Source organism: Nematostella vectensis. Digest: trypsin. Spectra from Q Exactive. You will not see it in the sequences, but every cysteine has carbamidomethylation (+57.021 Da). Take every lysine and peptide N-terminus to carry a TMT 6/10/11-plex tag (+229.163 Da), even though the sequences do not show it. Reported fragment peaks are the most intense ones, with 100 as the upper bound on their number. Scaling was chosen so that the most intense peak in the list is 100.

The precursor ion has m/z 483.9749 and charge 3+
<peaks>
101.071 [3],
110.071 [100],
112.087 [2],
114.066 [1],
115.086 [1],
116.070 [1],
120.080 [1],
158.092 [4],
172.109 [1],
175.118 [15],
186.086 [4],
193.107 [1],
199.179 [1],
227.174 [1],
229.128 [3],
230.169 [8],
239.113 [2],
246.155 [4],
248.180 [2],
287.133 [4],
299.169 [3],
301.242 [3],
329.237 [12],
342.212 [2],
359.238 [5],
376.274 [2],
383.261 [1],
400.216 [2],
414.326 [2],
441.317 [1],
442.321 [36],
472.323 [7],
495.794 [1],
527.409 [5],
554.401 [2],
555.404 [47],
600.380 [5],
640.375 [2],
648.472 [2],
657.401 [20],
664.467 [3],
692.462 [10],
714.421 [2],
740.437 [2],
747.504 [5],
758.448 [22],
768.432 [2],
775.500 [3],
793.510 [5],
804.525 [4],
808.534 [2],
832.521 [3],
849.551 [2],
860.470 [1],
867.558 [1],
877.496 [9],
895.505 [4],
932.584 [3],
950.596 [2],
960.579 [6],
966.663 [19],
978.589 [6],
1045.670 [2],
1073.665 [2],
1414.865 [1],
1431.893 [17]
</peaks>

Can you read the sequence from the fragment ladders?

The precursor is at m/z 483.9749, its charge is 3+, and its neutral mass is 1448.903 Da.

The y series goes from the C-terminus, and its starting value is water plus a proton (19.018):
y1 175.118: +156.100 = R
y2 246.155: +71.037 = A
y3 359.238: +113.083 = L/I
y4 472.323: +113.085 = L/I
y5 600.380: +128.057 = Q
y6 657.401: +57.021 = G
y7 758.448: +101.047 = T
y8 895.505: +137.057 = H
How far from the last y ion to MH+? 554.41 = a gap of unknown composition

b ladder (N-terminus first), start = proton (1.007):
b1 329.237: +328.230 = V with the terminal +229.16
b2 442.321: +113.084 = L/I
b3 555.404: +113.083 = L/I
b4 692.462: +137.058 = H
b5 793.510: +101.048 = T
b7 978.589: +185.079 = a gap that fits A + N, or G + Q (order open)

Matched to VLLHTGQLLAR, 1448.903 Da calc. Telling L from I takes more than these masses.

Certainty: 0.99
Ions assigned: 101.07 is Q immonium, 110.07 is H immonium, 112.09 is R-NH3 immonium, 158.09 is y1-NH3, 175.12 is y1, 186.09 is internal-GQ, 199.18 is internal-LL-CO, 227.17 is internal-LL, 229.13 is y2-NH3, 230.17 is intact tag, 239.11 is internal-HT, 246.16 is y2, 287.13 is internal-TGQ, 299.17 is internal-GQL, 301.24 is a1, 329.24 is b1, 342.21 is y3-NH3, 359.24 is y3, 400.22 is internal-TGQL, 414.33 is a2, 442.32 is b2, 472.32 is y4, 495.79 is y9-H2O^2, 527.41 is a3, 555.40 is b3, 600.38 is y5, 640.38 is y6-NH3, 657.40 is y6, 664.47 is a4, 692.46 is b4, 740.44 is y7-H2O, 758.45 is y7, 775.50 is b5-H2O, 793.51 is b5, 832.52 is b6-H2O, 877.50 is y8-H2O, 895.51 is y8, 950.60 is a7, 960.58 is b7-H2O, 978.59 is b7, 1073.67 is b8-H2O